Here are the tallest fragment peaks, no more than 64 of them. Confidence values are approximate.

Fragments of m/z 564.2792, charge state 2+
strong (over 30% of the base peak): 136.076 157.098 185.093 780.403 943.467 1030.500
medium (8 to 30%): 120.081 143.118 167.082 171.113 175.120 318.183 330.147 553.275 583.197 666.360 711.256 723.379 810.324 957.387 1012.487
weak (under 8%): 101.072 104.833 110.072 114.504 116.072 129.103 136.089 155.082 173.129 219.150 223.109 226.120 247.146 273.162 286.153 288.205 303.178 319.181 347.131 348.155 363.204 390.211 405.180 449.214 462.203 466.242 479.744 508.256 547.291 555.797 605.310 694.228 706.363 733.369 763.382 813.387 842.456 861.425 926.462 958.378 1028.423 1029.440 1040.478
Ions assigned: 101.072 -> imm(Q) | 136.076 -> imm(Y) | 143.118 -> GI-CO internal | 157.098 -> a2 | 167.082 -> b2-H2O | 171.113 -> GI internal | 175.120 -> y1 | 185.093 -> b2 | 286.153 -> y2-NH3 | 303.178 -> y2 | 330.147 -> b3-H2O | 348.155 -> b3 | 405.180 -> b4 | 449.214 -> y3-NH3 | 462.203 -> b5 | 466.242 -> y3 | 553.275 -> y4 | 666.360 -> y5 | 723.379 -> y6 | 763.382 -> y7-NH3 | 780.403 -> y7 | 943.467 -> y8 | 1012.487 -> y9-H2O | 1030.500 -> y9
Putative peptide: PSYGGISYQR, probability 99%
PTMs: none
Chemical formula: C50H74N14O16
Monoisotopic mass: 1126.5407 Da
Precursor mass error: +2.8 ppm
Matched intensity: 71%
Bond coverage: 9 of 9
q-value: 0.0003
Measured neutral mass: 1126.544 Da
Termini: one end was not made by the enzyme

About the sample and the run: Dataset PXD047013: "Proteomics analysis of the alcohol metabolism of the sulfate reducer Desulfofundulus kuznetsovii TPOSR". The sample is from Desulfofundulus sp. TPOSR. Recorded for this sample: strain: TPOSR (DSM 110707); genome: GCF_011393055.1; material: cells; treatment: lactate (20 mM) as electron donor; time: mid-exponential phase. Protein digestion was performed with trypsin. The mass spectrometer used was Orbitrap Exploris 480, with HCD as the fragmentation method.